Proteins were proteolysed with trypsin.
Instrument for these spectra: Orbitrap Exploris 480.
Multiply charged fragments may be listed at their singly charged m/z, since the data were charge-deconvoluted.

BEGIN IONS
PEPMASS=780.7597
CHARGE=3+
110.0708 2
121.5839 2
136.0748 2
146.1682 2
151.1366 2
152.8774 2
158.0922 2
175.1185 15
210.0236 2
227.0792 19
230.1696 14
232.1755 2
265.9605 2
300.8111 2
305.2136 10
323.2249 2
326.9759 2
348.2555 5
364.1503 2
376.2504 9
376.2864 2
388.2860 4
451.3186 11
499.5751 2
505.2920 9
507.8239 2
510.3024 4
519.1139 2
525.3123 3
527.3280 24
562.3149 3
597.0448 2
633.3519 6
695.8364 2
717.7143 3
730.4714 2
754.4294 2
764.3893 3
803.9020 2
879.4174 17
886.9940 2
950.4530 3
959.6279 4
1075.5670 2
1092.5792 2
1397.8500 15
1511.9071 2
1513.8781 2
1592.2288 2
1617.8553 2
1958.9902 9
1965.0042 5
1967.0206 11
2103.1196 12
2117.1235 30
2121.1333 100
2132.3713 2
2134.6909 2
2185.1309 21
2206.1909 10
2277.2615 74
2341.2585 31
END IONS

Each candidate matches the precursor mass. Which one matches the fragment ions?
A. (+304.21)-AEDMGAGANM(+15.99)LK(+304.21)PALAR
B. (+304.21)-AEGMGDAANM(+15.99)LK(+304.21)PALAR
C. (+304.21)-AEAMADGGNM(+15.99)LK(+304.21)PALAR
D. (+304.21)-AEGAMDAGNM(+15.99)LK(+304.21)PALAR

It's D: (+304.21)-AEGAMDAGNM(+15.99)LK(+304.21)PALAR.

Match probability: 0.99
Peak assignments:
158.0922 y1-NH3
175.1185 y1
305.2136 cleaved tag
348.2555 a1
376.2504 b1
505.2920 b2
510.3024 y5-NH3
527.3280 y5
562.3149 b3
633.3519 b4
764.3893 b5
879.4174 b6
950.4530 b7
959.6279 y6
1397.8500 y11-CH4SO
1965.0042 y16